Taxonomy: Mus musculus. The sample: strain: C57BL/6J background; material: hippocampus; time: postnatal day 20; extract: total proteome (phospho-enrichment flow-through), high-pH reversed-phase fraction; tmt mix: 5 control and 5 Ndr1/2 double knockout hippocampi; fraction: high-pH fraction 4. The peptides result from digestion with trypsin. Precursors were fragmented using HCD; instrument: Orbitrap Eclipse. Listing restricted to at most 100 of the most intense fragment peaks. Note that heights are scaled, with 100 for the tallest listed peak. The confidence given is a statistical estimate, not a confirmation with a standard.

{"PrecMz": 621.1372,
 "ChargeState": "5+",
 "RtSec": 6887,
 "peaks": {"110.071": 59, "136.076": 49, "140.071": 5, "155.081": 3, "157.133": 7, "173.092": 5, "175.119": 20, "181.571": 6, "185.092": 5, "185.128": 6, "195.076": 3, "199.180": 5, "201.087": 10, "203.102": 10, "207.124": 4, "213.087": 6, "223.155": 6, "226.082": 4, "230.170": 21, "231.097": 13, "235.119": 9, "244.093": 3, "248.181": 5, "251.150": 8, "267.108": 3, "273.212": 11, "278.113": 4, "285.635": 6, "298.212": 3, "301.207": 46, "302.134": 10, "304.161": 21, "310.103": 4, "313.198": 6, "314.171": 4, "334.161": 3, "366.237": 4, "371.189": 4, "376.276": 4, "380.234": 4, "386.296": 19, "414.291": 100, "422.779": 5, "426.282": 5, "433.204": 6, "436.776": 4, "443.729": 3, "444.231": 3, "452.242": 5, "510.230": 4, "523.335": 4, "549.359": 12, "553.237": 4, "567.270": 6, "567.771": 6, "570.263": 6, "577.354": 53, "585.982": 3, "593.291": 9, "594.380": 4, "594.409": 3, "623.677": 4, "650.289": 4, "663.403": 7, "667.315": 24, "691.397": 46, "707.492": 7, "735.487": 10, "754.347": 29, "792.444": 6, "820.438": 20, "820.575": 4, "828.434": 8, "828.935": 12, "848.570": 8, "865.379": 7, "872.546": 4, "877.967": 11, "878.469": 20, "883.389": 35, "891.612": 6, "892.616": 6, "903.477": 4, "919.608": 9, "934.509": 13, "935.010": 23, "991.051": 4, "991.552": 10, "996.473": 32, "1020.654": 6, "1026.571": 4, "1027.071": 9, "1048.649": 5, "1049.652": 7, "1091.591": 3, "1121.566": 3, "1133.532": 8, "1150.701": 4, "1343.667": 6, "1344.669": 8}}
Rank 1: (+229.16)-ALYNETEALLVGRVPLHLESPHEER
Confidence: 99%
Alternative assignments: none
Mass error: -0.4 ppm
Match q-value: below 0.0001
Protein: Diacylglycerol kinase eta (Dgkh, D3YXJ0)
Protein positions: 1048-1072
Protein's organism: Mus musculus
Observed mass: 3100.650 Da
Order taken from the database: T6-E7, G12-V14, P15-L16
Peak annotations: 110.071 imm. H, 136.076 imm. Y, 157.133 AL-CO internal, 173.092 EA-CO internal, 175.119 y1, 185.092 SP internal, 185.128 AL internal, 201.087 EA internal, 203.102 ET-CO internal, 207.124 PH-CO internal, 213.087 ET-H2O internal, 223.155 LH-CO internal, 226.082 NE-H2O internal, 230.170 whole tag, 231.097 ET internal, 235.119 PH internal, 244.093 NE internal, 251.150 LH internal, 267.108 HE internal, 273.212 a1, 278.113 YN internal, 285.635 y4 2+, 298.212 ALL internal, 301.207 b1, 302.134 TEA internal, 304.161 y2, 313.198 VGR internal, 314.171 EAL internal, 334.161 y5 2+, 386.296 a2, 414.291 b2, 426.282 LVGR internal, 433.204 y3, 549.359 a3, 553.237 y4-NH3, 567.270 y9 2+, 567.771 y9 2+ M+1, 570.263 y4, 577.354 b3, 650.289 y5-NH3, 663.403 a4, 667.315 y5, 691.397 b4, 754.347 y6, 792.444 a5, 820.438 b5, 828.434 y14 2+, 828.935 y14 2+ M+1, 865.379 y7-H2O, 877.967 y15 2+, 878.469 y15 2+ M+1, 883.389 y7, 903.477 b6-H2O, 934.509 y16 2+, 935.010 y16 2+ M+1, 991.051 y17 2+, 996.473 y8, 1026.571 y18 2+, 1027.071 y18 2+ M+1, 1121.566 b8, 1133.532 y9, 1343.667 y11, 1344.669 y11 M+1